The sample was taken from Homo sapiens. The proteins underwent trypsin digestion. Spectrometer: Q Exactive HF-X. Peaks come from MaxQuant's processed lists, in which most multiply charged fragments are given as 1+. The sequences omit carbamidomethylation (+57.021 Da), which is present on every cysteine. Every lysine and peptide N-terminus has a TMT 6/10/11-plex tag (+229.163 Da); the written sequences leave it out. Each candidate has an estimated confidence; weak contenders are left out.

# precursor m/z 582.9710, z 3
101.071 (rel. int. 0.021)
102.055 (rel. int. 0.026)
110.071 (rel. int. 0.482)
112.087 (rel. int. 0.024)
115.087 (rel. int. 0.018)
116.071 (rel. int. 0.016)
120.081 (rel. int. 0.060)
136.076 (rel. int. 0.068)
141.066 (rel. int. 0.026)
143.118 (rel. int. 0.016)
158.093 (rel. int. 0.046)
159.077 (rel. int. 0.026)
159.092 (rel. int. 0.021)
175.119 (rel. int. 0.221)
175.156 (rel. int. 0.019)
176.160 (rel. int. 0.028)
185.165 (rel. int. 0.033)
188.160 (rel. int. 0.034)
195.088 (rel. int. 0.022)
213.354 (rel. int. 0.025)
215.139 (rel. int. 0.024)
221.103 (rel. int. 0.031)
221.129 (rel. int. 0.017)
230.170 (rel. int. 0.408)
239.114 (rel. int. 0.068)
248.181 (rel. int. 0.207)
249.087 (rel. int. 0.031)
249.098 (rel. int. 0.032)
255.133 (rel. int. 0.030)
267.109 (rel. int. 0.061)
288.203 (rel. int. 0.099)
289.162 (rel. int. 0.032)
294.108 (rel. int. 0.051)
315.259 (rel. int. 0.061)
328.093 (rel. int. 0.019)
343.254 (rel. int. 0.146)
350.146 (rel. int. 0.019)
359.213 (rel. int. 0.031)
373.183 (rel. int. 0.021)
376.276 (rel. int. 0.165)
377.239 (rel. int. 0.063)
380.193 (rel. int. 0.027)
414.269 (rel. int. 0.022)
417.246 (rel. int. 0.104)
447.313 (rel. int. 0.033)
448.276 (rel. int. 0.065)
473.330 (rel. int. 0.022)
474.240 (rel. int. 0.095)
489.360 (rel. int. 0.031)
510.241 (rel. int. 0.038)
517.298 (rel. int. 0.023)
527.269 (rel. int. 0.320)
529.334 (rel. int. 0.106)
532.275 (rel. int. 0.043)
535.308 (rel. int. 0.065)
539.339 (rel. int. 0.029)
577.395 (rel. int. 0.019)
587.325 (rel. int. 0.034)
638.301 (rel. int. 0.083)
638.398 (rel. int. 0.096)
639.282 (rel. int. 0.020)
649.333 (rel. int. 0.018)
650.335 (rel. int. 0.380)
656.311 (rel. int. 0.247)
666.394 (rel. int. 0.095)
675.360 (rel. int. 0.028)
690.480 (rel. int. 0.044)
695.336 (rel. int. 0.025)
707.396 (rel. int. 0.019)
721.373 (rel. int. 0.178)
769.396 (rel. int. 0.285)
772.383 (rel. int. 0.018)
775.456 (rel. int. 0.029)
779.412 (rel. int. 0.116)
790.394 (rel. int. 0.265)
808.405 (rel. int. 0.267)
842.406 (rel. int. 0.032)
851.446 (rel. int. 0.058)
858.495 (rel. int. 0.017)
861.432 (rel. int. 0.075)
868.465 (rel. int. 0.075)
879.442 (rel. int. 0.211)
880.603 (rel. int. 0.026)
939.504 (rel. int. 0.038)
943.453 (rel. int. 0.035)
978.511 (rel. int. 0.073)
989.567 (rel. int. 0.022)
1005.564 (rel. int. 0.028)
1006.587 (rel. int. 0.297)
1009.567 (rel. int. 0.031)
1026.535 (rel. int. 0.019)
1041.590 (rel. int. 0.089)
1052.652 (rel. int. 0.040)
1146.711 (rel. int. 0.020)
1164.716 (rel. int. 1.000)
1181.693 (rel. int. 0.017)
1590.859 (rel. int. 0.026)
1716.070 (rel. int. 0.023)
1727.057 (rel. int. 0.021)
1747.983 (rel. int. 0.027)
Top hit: FASDASAVIEHTNR
Confidence in the match: firm, 99%
Formula: C72[13C]4H120N21[15N]O25; Error: +0.7 ppm; Intensity explained: 53%; Bonds covered: 12 of 13; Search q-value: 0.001; Measured neutral mass: 1745.891 Da; Termini: one end was not made by the enzyme; Order not fixed by the main ion series: H11-T12
Peak labels: 175.12 y1, 289.16 y2, 527.27 y4, 656.31 y5, 769.40 y6, 868.47 y7, 939.50 y8, 1026.54 y9, 377.24 b1, 448.28 b2, 535.31 b3, 650.34 b4, 721.37 b5, 808.41 b6, 879.44 b7, 978.51 b8, 158.09 y1-NH3, 373.18 y3-NH3, 510.24 y4-NH3, 255.13 y4-H2O++, 638.30 y5-H2O, 639.28 y5-NH3, 517.30 b3-H2O, 790.39 b6-H2O, 861.43 b7-H2O, 851.45 a7, 141.07 internal AS-H2O, 159.08 internal AS, 221.10 internal HT-H2O, 239.11 internal HT, 249.10 internal EH-H2O, 267.11 internal EH, 380.19 internal IEH, 102.06 imm(E), 110.07 imm(H), 112.09 imm(R-NH3), 120.08 imm(F), 230.17 whole tag